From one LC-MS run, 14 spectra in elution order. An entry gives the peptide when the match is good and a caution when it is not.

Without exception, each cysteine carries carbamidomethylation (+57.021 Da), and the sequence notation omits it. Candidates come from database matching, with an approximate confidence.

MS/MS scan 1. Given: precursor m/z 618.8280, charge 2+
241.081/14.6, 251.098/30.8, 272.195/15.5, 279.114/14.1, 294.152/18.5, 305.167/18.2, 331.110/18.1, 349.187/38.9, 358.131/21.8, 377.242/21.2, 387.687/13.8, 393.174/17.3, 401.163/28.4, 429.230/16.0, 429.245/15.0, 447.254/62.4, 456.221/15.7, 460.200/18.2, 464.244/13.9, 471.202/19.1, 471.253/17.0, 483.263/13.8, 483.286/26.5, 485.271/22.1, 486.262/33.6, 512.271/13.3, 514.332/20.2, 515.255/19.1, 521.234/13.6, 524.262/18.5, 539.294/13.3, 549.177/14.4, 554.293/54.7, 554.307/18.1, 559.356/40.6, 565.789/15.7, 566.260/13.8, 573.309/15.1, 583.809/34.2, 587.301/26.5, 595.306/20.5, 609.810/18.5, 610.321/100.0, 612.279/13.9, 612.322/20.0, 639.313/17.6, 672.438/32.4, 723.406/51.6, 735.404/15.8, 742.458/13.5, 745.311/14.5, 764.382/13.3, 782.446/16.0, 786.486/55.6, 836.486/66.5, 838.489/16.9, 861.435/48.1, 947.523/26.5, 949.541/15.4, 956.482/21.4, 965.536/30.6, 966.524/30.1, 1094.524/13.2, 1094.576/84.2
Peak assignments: 349.187 is internal-YGK | 401.163 is b4 | 429.245 is y4-H2O | 447.254 is y4 | 483.263 is y8 2+ | 609.810 is precursor-H2O 2+ | 610.321 is y5 | 723.406 is y6 | 836.486 is y7 | 947.523 is y8-H2O | 965.536 is y8 | 1094.576 is y9
Best candidate: AAEELLYGKDK
P(correct): 99%
Modified residues: none
Chemical formula: C55H89N13O19
Error: +1.4 ppm

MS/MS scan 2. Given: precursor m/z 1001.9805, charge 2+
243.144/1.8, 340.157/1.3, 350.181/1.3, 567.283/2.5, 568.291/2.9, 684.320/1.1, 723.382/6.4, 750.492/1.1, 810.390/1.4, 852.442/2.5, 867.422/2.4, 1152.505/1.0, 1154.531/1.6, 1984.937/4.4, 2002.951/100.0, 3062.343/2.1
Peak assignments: 243.144 is a3 | 567.283 is y5 | 684.320 is b7-H2O | 723.382 is y7 | 1152.505 is b12 | 2002.951 is precursor
Best candidate: NGVIACSAGNHAQGVAYSAR
P(correct): 60%

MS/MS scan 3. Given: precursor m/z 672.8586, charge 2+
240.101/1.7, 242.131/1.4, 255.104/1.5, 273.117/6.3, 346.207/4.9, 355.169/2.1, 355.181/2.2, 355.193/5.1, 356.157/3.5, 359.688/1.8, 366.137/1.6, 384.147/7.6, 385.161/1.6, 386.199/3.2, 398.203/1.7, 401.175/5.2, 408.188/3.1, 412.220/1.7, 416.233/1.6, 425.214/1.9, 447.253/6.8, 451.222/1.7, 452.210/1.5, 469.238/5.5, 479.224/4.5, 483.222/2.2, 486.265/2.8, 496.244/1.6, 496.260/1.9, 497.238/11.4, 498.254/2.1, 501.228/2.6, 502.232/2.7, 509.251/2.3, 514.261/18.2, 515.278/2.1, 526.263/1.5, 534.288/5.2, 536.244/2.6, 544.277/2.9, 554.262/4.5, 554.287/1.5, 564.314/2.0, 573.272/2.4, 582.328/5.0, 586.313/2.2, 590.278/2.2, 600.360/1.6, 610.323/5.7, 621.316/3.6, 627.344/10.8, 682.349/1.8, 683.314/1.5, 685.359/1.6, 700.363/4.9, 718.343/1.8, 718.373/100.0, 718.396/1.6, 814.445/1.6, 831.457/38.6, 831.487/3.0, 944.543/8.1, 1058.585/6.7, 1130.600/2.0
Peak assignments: 273.117 is internal-SAN | 346.207 is y4 | 359.688 is y8 2+ | 384.147 is b5-NH3 | 401.175 is b5 | 416.233 is y9 2+ | 447.253 is y5 | 486.265 is a6 | 496.244 is b6-H2O | 497.238 is b6-NH3 | 501.228 is internal-PSSTGA | 514.261 is b6 | 534.288 is y6 | 610.323 is b7-NH3 | 621.316 is y7 | 627.344 is b7 | 700.363 is y8-H2O | 718.373 is y8 | 831.457 is y9 | 944.543 is y10 | 1058.585 is y11
Best candidate: GASANIIPSSTGAAK
P(correct): 99%
Modified residues: none
Chemical formula: C56H97N17O21
Error: -1.4 ppm

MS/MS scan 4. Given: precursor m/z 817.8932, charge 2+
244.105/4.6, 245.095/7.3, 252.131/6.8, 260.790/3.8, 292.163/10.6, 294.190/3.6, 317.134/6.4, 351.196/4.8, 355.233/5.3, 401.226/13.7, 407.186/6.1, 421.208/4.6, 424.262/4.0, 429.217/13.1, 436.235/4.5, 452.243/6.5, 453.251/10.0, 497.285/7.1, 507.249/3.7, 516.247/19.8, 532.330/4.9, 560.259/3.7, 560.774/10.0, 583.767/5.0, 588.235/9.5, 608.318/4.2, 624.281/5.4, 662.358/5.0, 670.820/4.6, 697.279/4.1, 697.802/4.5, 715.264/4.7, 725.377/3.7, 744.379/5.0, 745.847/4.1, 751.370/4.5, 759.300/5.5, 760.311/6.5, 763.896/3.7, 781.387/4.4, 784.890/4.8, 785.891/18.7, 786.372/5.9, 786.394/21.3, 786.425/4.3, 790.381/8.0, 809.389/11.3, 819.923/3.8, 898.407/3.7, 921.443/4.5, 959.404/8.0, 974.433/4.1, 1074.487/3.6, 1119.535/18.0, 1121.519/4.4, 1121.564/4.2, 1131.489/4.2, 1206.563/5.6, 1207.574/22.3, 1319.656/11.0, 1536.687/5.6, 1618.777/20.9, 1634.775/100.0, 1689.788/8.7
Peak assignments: 245.095 is b2 | 429.217 is b4 | 516.247 is b5 | 744.379 is y14 2+ | 781.387 is b8-CH4SO | 785.891 is precursor-CH4SO 2+ | 786.394 is precursor-CH4SO 2+ iso1 | 790.381 is y7 | 809.389 is precursor-NH3 2+ | 921.443 is y8 | 974.433 is b9 | 1119.535 is y10 | 1206.563 is y11 | 1319.656 is y12 | 1634.775 is precursor
Best candidate: M[+15.9949]PALSPTMEEGNITK
P(correct): 99%
Modified residues: oxidation on M1
Chemical formula: C68H115N17O25S2
Error: +1.7 ppm

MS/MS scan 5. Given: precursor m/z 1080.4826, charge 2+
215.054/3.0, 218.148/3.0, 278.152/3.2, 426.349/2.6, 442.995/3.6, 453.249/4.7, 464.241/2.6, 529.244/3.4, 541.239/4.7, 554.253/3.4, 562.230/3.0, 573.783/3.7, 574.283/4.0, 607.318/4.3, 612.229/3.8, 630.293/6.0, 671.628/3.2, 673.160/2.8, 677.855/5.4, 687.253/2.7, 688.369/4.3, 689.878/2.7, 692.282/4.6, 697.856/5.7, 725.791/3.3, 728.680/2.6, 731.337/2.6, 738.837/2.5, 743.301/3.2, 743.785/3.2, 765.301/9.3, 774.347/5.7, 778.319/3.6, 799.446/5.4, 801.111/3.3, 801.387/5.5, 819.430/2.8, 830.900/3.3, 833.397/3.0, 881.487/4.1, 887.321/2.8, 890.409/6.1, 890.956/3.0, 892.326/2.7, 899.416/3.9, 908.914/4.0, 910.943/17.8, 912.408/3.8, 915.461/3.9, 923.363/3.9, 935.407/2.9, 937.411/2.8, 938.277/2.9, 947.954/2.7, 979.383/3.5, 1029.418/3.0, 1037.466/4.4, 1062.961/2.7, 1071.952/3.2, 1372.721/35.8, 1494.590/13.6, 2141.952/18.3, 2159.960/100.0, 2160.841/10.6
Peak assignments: 278.152 is y2 | 541.239 is b6-H2O | 554.253 is y10 2+ | 630.293 is b7 | 765.301 is y6 | 890.409 is b9 | 908.914 is y16 2+ | 935.407 is y8 | 1071.952 is precursor-NH3 2+ | 2159.960 is precursor
Best candidate: SQGASQAM[+15.9949]LYATGLNEEDMK
P(correct): 90%
Modified residues: oxidation on M8
Chemical formula: C88H142N24O35S2
Error: -0.2 ppm

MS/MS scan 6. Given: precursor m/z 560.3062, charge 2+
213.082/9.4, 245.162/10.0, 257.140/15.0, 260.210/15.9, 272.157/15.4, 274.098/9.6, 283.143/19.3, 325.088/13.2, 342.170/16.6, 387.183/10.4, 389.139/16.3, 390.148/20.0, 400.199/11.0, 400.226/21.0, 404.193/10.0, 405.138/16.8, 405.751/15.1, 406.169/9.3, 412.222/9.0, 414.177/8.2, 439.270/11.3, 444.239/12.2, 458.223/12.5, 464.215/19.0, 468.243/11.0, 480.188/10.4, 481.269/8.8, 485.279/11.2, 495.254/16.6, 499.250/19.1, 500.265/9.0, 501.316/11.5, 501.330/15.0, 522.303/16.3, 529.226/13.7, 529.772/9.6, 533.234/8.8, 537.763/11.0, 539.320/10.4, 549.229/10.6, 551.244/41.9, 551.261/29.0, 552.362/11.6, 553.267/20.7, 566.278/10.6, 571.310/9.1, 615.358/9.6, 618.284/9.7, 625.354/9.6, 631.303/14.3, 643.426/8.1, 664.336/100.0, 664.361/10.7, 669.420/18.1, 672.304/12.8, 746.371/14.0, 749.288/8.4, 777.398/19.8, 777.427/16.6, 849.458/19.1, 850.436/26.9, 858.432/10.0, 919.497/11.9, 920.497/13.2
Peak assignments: 272.157 is b3 | 464.215 is y4 | 533.234 is y5-H2O | 551.244 is y5 | 664.336 is y6 | 777.427 is y7 | 919.497 is y9 | 920.497 is y9 iso1
Best candidate: TVAALLSGEMK
P(correct): 99%
Modified residues: none
Chemical formula: C48H86N12O16S
Error: -2.4 ppm

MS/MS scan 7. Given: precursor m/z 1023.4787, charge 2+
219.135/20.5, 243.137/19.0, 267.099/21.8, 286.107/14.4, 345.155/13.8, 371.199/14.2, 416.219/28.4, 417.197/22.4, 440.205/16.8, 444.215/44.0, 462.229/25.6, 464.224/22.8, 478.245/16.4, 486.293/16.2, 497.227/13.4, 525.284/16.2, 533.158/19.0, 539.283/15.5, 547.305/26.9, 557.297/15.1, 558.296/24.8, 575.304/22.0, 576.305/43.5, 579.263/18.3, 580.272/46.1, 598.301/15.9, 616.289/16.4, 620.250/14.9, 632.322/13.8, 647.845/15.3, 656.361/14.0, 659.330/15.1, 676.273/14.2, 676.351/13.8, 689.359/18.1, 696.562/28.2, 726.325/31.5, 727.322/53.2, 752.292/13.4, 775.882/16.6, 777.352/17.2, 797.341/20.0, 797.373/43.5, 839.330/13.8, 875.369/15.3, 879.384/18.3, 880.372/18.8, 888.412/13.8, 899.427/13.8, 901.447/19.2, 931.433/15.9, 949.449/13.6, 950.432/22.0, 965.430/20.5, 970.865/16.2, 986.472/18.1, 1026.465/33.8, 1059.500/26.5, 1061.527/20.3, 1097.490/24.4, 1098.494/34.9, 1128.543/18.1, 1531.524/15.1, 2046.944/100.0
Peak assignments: 417.197 is internal-ITDS | 444.215 is b5-H2O | 547.305 is a6 | 557.297 is b6-H2O | 575.304 is b6 | 579.263 is y5 | 676.351 is b7 | 726.325 is y6 | 727.322 is y15-H2O 2+ | 797.373 is y7 | 931.433 is b10-H2O | 949.449 is b10 | 1026.465 is y10 | 1059.500 is b12-H2O | 1097.490 is y11
Best candidate: SSSSLITDSAAGATAFSCANK
P(correct): 90%
Modified residues: only the fixed ones
Chemical formula: C83H136N24O34S
Error: +2.8 ppm

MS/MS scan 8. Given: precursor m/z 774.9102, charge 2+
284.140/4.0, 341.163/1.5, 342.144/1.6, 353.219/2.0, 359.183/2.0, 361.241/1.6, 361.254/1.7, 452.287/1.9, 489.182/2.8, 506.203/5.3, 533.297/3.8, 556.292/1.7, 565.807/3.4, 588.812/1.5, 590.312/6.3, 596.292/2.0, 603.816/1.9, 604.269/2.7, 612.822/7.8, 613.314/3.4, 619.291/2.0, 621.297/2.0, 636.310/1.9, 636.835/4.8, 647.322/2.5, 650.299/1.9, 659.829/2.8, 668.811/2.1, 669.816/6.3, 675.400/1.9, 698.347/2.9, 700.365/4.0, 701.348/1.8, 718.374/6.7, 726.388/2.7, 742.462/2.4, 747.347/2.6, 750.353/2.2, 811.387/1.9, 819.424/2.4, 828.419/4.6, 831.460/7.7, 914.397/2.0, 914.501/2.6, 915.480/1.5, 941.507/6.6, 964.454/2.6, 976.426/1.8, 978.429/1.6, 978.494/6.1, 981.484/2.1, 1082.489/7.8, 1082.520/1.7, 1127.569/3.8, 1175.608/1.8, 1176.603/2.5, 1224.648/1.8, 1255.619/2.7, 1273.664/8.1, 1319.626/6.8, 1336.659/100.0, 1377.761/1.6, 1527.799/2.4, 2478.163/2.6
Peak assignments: 361.241 is y3 | 533.297 is y5 | 590.312 is y6 | 619.291 is internal-PNFM[+15.9949]I | 659.829 is y12-H2O 2+ | 700.365 is y7-H2O | 701.348 is y7-NH3 | 718.374 is y7 | 747.347 is internal-PNFM[+15.9949]IQ | 831.460 is y8 | 914.501 is y9-CH4SO | 978.494 is y9 | 1175.608 is y11-CH4SO | 1176.603 is y11-CH4SO iso1 | 1319.626 is y12-NH3 | 1336.659 is y12
Best candidate: VIPNFM[+15.9949]IQGGDITK
P(correct): 99%
Modified residues: oxidation on M6
Chemical formula: C69H113N17O21S
Error: +2.6 ppm

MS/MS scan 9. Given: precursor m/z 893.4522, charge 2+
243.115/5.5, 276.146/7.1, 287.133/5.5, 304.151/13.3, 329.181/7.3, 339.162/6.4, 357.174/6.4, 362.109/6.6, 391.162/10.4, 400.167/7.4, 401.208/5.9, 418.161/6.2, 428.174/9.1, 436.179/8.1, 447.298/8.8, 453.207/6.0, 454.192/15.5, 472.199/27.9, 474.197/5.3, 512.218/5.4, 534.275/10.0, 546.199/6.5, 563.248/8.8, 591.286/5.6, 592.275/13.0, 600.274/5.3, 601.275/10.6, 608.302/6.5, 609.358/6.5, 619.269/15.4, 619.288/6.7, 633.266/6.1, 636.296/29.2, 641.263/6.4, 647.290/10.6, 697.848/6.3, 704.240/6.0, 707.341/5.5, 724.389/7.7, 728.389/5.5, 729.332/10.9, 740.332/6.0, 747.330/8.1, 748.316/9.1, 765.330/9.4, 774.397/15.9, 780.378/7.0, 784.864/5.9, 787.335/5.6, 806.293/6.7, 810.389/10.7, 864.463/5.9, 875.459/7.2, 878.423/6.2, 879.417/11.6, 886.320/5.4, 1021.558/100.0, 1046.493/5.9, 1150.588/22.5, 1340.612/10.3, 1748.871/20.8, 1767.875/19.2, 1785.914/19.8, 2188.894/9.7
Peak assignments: 287.133 is internal-TAN | 304.151 is b3 | 357.174 is b4-H2O | 391.162 is internal-NFE | 472.199 is b5-NH3 | 608.302 is a6 | 609.358 is y5 | 619.269 is b6-NH3 | 636.296 is b6 | 697.848 is y12-NH3 2+ | 724.389 is y6 | 747.330 is b7-H2O | 748.316 is b7-NH3 | 765.330 is b7 | 1021.558 is y9 | 1150.588 is y10 | 1340.612 is b12
Best candidate: TTTANFEPSLDYVVTK
P(correct): 90%
Modified residues: none
Chemical formula: C80H124N18O28
Error: +3.7 ppm

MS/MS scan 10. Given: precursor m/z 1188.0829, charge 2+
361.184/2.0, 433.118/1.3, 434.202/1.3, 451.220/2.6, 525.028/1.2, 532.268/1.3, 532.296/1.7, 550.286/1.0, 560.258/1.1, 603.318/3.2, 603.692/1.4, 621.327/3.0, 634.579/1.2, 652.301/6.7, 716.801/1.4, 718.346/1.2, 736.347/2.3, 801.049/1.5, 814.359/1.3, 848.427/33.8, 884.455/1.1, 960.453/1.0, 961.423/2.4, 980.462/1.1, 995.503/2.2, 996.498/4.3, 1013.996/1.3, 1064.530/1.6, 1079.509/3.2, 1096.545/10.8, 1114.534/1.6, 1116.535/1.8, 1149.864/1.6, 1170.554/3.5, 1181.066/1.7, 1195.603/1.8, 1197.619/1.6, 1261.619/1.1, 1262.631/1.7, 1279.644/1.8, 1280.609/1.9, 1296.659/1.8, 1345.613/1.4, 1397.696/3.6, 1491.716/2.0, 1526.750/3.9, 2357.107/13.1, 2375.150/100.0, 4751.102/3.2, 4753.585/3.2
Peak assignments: 361.184 is y3 | 451.220 is b4 | 532.268 is b5-H2O | 550.286 is b5 | 603.318 is b6-H2O | 621.327 is b6 | 652.301 is y5 | 718.346 is b7-H2O | 736.347 is b7 | 848.427 is y7 | 960.453 is b9-H2O | 961.423 is b9-NH3 | 995.503 is y8 | 1079.509 is b10 | 1096.545 is y9 | 1195.603 is y10 | 1261.619 is b12-H2O | 1262.631 is b12-H2O iso1 | 1279.644 is y11-NH3 | 1296.659 is y11 | 1397.696 is y12 | 2375.150 is precursor
Best candidate: TFTTVADNQTTVTFPVYQGER
P(correct): 99%
Modified residues: none
Chemical formula: C105H159N27O36
Error: +3.0 ppm

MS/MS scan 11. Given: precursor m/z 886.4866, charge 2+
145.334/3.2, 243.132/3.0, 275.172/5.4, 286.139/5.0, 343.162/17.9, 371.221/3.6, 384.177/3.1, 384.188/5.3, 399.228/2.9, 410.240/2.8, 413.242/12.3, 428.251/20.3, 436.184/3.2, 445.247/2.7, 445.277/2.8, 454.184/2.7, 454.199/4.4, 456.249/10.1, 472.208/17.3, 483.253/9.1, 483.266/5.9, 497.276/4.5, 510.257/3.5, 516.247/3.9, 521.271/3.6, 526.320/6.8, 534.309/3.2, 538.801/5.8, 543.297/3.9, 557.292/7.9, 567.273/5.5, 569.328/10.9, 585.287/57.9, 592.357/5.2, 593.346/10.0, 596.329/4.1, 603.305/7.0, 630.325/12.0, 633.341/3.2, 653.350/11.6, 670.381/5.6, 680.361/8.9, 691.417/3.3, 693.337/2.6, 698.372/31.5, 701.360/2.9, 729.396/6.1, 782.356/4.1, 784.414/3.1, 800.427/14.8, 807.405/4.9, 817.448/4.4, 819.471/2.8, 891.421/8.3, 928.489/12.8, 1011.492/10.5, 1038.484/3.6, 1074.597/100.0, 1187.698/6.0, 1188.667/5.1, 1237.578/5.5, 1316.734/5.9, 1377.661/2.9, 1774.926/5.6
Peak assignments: 243.132 is internal-IE | 275.172 is y2 | 286.139 is b3 | 343.162 is b4 | 384.188 is internal-PASQ | 413.242 is internal-LGIE | 428.251 is y4-NH3 | 445.247 is y8-NH3 2+ | 445.277 is y4 | 456.249 is b5 | 557.292 is a6 | 567.273 is b6-H2O | 585.287 is b6 | 630.325 is internal-PASQVF | 670.381 is a7 | 680.361 is b7-H2O | 691.417 is y6 | 698.372 is b7 | 819.471 is y7 | 1074.597 is y10 | 1187.698 is y11 | 1316.734 is y12
Best candidate: GDLGIEIPASQVFVAQK
P(correct): 99%
Modified residues: none
Chemical formula: C80H130N20O25
Error: +4.0 ppm

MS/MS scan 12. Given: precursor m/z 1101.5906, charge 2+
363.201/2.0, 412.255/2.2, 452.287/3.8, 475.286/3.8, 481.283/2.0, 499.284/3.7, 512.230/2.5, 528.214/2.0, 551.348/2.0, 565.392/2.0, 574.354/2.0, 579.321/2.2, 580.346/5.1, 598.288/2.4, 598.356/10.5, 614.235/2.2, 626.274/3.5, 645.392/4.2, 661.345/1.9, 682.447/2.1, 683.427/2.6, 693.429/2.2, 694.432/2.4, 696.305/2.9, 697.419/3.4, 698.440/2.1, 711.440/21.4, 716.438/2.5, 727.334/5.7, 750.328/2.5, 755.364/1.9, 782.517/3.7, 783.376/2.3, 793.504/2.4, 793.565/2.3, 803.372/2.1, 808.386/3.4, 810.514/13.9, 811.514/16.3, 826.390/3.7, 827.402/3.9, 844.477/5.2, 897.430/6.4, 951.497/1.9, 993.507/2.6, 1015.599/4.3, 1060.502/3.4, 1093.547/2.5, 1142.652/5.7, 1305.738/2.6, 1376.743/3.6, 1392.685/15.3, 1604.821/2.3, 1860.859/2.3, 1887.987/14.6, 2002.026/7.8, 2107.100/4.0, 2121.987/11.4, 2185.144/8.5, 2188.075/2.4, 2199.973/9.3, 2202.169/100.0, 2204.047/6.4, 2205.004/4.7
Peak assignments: 475.286 is y4 | 574.354 is y5 | 645.392 is y6 | 716.438 is y7 | 727.334 is b7 | 808.386 is b8-H2O | 826.390 is b8 | 844.477 is y8 | 897.430 is b9 | 1060.502 is b10 | 1142.652 is y12 | 1305.738 is y13 | 1376.743 is y14 | 1887.987 is y19 | 2002.026 is y20
Best candidate: SINPDEAVAYGAAVQAAVLTNK
P(correct): 90%
Modified residues: none
Chemical formula: C96H156N26O33
Error: +15.4 ppm
Probable co-eluting peptide: LGIQSVIVPTSNPIGM[+15.9949]TSPFK, 2+, precursor 1101.60. Ions: 412.255 is b4 | 499.284 is b5 | 598.356 is b6 | 711.440 is b7 | 993.507 is y9 | 1392.685 is y13

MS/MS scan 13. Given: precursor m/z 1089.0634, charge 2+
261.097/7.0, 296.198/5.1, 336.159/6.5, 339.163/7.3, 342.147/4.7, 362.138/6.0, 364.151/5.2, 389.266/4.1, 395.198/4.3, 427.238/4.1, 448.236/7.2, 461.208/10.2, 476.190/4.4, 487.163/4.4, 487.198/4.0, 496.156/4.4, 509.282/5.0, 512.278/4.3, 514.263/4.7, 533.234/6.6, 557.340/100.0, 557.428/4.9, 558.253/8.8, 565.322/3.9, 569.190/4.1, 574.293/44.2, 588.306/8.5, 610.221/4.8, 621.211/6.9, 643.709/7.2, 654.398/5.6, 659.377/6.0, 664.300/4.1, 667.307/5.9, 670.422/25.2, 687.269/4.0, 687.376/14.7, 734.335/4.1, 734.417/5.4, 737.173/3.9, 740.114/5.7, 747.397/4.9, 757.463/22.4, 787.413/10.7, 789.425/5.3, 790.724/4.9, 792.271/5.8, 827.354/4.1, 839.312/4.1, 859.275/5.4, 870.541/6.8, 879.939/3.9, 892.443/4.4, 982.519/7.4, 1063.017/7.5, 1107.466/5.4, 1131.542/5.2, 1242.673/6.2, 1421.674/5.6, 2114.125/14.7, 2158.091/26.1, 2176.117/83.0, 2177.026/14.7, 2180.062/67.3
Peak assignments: 296.198 is b3-H2O | 362.138 is internal-TME | 427.238 is b4-H2O | 461.208 is internal-VTME | 557.340 is y5 | 574.293 is b5 | 659.377 is a6 | 670.422 is y6 | 687.376 is b6 | 757.463 is y7 | 870.541 is y8 | 1242.673 is y11
Best candidate: IVTMEITM[+15.9949]ENELSLPALTR
P(correct): 90%
Modified residues: oxidation on M8
Chemical formula: C93H161N23O32S2
Error: +0.1 ppm

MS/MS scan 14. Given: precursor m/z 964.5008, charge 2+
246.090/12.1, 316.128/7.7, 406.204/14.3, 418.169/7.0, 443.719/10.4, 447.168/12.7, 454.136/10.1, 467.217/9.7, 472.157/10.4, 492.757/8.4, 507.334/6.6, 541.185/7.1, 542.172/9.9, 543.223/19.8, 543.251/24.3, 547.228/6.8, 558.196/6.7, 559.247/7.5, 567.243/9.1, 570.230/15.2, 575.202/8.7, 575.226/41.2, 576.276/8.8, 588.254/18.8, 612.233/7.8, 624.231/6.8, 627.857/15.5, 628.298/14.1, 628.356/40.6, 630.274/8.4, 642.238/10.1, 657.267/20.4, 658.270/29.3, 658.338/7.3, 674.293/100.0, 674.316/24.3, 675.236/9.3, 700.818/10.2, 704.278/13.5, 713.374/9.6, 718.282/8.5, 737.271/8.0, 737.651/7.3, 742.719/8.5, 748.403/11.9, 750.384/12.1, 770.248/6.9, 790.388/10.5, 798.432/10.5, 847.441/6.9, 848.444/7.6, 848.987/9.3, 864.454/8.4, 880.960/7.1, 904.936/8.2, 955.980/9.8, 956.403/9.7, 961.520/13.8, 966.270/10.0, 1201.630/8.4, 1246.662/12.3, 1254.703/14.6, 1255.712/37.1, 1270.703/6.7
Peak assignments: 316.128 is b3 | 406.204 is y4 | 447.168 is b4 | 547.228 is a5 | 558.196 is b5-NH3 | 575.226 is b5 | 627.857 is y12 2+ | 657.267 is b6-NH3 | 674.293 is b6 | 798.432 is y15-NH3 2+ | 848.444 is y8 | 955.980 is precursor-NH3 2+ | 961.520 is y9 | 1254.703 is y12
Best candidate: NSNMQVPPVITEIVSGSR
P(correct): 90%
Modified residues: none
Chemical formula: C81H138N24O28S
Error: +1.9 ppm

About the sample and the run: The sample was sourced from Schizosaccharomyces pombe 927. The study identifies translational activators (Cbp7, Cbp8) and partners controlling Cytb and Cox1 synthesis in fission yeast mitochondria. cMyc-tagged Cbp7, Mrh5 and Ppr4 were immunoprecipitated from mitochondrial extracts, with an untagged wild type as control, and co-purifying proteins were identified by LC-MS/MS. Anti-cMyc immunoprecipitation from mitochondria (Mg2+), short SDS-PAGE migration, Coomassie staining, in-gel trypsin digestion; nanoElute C18 Aurora column 100 min gradient, timsTOF Pro PASEF DDA, m/z 100-1700. Recorded for this sample: material: mitochondria; extract: anti-cMyc immunoprecipitate. Proteins were digested with trypsin. Analysis was carried out on timsTOF Pro.